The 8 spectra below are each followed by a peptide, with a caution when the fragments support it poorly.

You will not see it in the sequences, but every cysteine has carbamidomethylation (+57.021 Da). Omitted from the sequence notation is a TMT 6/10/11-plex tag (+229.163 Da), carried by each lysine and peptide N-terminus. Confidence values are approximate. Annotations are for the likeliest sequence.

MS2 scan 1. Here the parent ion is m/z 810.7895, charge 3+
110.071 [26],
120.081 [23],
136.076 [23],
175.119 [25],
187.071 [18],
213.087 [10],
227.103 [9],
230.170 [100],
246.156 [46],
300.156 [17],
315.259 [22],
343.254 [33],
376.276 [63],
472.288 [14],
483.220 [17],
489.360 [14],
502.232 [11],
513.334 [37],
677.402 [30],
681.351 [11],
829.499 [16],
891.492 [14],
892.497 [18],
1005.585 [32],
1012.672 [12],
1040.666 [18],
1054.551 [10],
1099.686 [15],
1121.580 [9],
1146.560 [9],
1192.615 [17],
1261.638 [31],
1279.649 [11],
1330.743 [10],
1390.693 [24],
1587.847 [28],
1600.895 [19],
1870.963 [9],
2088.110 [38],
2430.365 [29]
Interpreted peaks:
120.08: Imm-F
175.12: y1
230.17: whole tag
246.16: y2
300.16: internal LDA
315.26: a1
343.25: b1
677.40: b8-H2O++
1012.67: a5
1040.67: b5
1390.69: y12
2088.11: y16
2430.37: p
Call: LPGKWPFSLSEQQLDAR
Chance of being right: 0.90
Error: -0.2 ppm | Backbone bonds with an ion: 4 of 16 | Protein: Sorting nexin-27 (SNX27, Q96L92)

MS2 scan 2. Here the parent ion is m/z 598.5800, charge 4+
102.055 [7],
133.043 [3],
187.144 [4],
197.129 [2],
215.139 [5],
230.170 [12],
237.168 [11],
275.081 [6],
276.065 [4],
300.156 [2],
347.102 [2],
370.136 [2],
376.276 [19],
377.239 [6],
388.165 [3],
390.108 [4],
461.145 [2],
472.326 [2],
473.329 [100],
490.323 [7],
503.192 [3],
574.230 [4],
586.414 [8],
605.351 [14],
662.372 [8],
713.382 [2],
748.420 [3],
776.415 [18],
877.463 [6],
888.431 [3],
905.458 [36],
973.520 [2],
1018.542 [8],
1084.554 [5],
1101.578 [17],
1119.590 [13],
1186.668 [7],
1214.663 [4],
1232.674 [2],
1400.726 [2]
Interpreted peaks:
102.06: Imm-E
133.04: Imm-C(cam)
187.14: internal LT-CO
197.13: internal LT-H2O
215.14: internal LT
230.17: whole tag
237.17: y2++
275.08: internal CN
276.07: internal DC
300.16: internal LAD
347.10: internal ADC
376.28: y1
377.24: b1
388.17: internal CNL
390.11: internal DCN
461.15: internal ADCN
473.33: y2
490.32: b2
503.19: internal DCNL
586.41: y3
605.35: b3
662.37: b4
748.42: a5
776.42: b5
877.46: a6
888.43: b6-NH3
905.46: b6
1018.54: b7
1101.58: b8-H2O
1119.59: b8
1214.66: b9-H2O
1232.67: b9
1400.73: b11-H2O
Call: FLDGNELTLADCNLLPK
Chance of being right: 0.99
Error: -0.5 ppm | Backbone bonds with an ion: 12 of 16 | Protein: Chloride intracellular channel protein 1 (CLIC1, O00299)

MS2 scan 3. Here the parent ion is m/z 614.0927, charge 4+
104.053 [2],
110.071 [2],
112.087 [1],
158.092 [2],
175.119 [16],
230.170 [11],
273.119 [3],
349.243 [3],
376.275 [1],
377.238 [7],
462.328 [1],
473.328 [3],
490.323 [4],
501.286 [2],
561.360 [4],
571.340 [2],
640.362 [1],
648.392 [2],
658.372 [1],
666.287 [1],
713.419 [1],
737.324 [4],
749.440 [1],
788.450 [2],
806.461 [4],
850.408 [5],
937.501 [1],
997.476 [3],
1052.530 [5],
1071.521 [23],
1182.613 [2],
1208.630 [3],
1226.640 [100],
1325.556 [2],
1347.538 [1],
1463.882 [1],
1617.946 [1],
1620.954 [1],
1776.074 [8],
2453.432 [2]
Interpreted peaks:
110.07: Imm-H
230.17: whole tag
376.28: y1
473.33: y2
571.34: b4
640.36: b5-H2O
658.37: b5
1226.64: b11-NH3
Call: QAAASATQTIAAAQHAASTPK
Chance of being right: 0.60
Runners-up: something else (0.40)

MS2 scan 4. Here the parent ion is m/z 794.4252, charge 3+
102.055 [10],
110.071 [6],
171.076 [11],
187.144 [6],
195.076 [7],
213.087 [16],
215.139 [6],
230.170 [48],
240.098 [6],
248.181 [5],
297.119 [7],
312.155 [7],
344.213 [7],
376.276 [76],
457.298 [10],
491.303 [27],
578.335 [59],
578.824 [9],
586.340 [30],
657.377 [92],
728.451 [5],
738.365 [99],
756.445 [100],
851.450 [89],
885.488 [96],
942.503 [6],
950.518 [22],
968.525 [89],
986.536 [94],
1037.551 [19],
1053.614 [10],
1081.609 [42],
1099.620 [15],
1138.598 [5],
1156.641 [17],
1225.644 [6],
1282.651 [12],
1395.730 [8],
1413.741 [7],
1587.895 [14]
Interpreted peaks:
102.06: Imm-E
187.14: internal TL-CO
215.14: internal TL
230.17: whole tag
344.21: b1
376.28: y1
457.30: b2
491.30: y2
578.34: y3
586.34: b3
657.38: b4
728.45: a5
738.37: y4
756.45: b5
851.45: y5
885.49: b6
950.52: y6
968.53: b7-H2O
986.54: b7
1037.55: y7
1081.61: b8-H2O
1099.62: b8
1138.60: y8
1156.64: b9
1282.65: y10
1395.73: y11
1413.74: b12-H2O
Call: NLEAVETLGSTSVICSDK
Chance of being right: 0.99
Error: -1.0 ppm | Backbone bonds with an ion: 17 of 17 | Protein: Potassium-transporting ATPase alpha chain 1 (ATP4A, P20648)

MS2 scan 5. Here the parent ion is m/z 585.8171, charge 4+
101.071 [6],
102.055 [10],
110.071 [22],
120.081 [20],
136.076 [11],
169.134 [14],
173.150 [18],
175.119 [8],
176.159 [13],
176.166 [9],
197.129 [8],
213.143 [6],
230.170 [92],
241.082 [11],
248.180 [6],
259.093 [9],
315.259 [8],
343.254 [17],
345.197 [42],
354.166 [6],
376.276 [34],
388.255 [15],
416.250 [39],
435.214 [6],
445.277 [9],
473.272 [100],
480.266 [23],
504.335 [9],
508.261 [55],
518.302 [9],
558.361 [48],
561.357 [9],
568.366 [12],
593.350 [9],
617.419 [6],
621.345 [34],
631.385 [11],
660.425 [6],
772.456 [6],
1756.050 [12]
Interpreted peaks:
101.07: Imm-Q
102.06: Imm-E
136.08: Imm-Y
230.17: whole tag
345.20: b1
376.28: y1
473.27: internal YIPV
480.27: a2
508.26: b2
593.35: a3
621.35: b3
Call: DYIPVDQEELRDYVK
Chance of being right: 0.90
Error: -0.9 ppm | Backbone bonds with an ion: 4 of 14 | Protein: Cytoplasmic dynein 1 heavy chain 1 (DYNC1H1, Q14204)

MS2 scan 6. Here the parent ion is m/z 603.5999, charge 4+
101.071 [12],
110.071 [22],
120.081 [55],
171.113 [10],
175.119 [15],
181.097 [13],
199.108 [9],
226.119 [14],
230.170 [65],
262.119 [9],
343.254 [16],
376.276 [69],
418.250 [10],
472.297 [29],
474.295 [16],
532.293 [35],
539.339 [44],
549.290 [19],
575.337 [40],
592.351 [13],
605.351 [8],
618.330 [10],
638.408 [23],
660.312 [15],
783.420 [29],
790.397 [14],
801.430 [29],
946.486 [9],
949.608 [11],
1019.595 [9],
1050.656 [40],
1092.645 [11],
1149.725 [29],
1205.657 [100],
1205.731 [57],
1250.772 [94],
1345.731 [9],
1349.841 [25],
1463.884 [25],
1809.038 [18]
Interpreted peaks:
120.08: Imm-F
171.11: internal PT-CO
181.10: internal PT-H2O
199.11: internal PT
226.12: internal GAP
230.17: whole tag
262.12: internal FN
376.28: y1
418.25: b2
532.29: b4
592.35: y3
783.42: b7-H2O
801.43: b7
949.61: y4
1050.66: y5
1149.73: y6
1250.77: y7
1349.84: y8
1463.88: y9
1809.04: y12
Call: STGGAPTFNVTVTKTDK
Chance of being right: 0.99
Error: +1.2 ppm | Backbone bonds with an ion: 12 of 16 | Protein: Profilin-1 (PFN1, P07737)

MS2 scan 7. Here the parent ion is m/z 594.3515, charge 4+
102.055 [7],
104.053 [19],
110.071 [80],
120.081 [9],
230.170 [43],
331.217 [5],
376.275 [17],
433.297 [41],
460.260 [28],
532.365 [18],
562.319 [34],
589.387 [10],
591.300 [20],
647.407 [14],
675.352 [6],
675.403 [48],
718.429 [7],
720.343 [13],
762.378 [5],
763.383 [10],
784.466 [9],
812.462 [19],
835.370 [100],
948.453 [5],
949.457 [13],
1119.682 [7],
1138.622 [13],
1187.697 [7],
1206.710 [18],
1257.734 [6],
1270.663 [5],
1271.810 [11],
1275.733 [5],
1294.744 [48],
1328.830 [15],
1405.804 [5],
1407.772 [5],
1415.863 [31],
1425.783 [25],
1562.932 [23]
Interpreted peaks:
102.06: Imm-E
110.07: Imm-H
120.08: Imm-F
230.17: whole tag
376.28: y1
532.37: y3
562.32: b4
589.39: y4
647.41: a5
675.40: b5
718.43: y5
784.47: a6
812.46: b6
1187.70: p++
1271.81: y8
1328.83: y9
1415.86: y10
1562.93: y11
Call: FAGGLHFSGPKVEGGVK
Chance of being right: 0.98
Error: -0.4 ppm | Backbone bonds with an ion: 10 of 16 | Protein: Neuroblast differentiation-associated protein AHNAK (AHNAK, Q09666)

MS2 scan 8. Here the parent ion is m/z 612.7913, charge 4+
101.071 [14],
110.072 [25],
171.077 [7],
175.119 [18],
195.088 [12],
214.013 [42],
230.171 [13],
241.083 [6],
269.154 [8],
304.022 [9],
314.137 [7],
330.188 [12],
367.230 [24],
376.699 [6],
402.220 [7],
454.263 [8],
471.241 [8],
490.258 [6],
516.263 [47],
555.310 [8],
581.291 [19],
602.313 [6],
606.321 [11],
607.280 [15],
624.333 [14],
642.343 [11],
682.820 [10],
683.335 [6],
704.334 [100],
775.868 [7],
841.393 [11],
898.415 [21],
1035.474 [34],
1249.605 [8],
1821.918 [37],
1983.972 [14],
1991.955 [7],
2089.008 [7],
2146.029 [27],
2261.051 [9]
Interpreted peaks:
101.07: Imm-Q
110.07: Imm-H
175.12: y1
195.09: internal HG
230.17: whole tag
269.15: b3-H2O++
367.23: b1
376.70: b5-H2O++
454.26: b2
555.31: b3
607.28: y7
624.33: b4-H2O
642.34: b4
682.82: y14++
704.33: y8
775.87: b12++
841.39: y9
898.42: y10
1035.47: y11
1249.61: y13
Call: HSTSQEGQDTIHGHPGSSSGGR
Chance of being right: 0.99
Error: -0.6 ppm | Backbone bonds with an ion: 12 of 21 | Protein: Filaggrin (FLG, P20930)

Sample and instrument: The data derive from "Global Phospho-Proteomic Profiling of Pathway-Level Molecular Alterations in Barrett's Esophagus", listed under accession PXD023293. Species of origin: Homo sapiens. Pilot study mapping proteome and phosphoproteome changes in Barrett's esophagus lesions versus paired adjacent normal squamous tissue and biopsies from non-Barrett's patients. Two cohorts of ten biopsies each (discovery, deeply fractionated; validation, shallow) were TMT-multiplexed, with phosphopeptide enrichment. Peptides were generated by digestion with trypsin. The peptides were measured on Q Exactive HF-X. Charge deconvolution was applied to those fragments whose charge was readable.